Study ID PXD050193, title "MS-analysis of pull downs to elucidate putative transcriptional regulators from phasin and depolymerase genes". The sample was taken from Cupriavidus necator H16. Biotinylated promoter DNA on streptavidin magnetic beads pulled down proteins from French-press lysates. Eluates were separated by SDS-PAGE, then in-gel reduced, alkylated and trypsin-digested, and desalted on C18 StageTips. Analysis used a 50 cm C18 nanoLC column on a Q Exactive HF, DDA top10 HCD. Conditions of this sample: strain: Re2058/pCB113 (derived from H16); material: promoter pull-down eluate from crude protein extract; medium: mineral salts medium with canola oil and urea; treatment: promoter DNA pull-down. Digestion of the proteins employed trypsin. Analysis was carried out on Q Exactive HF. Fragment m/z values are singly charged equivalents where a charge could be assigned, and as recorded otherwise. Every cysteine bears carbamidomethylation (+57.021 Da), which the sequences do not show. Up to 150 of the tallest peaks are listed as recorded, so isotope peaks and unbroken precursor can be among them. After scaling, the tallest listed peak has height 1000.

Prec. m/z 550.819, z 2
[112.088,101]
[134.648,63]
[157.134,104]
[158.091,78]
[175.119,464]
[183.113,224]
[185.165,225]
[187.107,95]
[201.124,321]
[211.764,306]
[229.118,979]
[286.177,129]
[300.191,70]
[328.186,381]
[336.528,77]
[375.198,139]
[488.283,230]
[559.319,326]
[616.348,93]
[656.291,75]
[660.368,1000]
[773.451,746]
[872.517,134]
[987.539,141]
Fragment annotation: y1 +R 175.119 | y3 +AE 375.198 | y4 +L 488.283 | y5 +A 559.319 | y6 +T 660.368 | y7 +L 773.451 | y8 +V 872.517 | y9 +D 987.539 | b2 +LD 229.118 | b3 +V 328.186 | y1-NH3 158.091 | a2 201.124 | a3 300.191 | int(LTA) 286.177 | Imm-R-NH3 112.088
Possible peptides:
  LDVLTALAER [0.99]
PTMs: none
Chemical formula: C48H85N13O16
Calculated mass: 1099.6237 Da
Backbone bonds with an ion: 8 of 9
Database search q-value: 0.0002
Observed mass: 1099.623 Da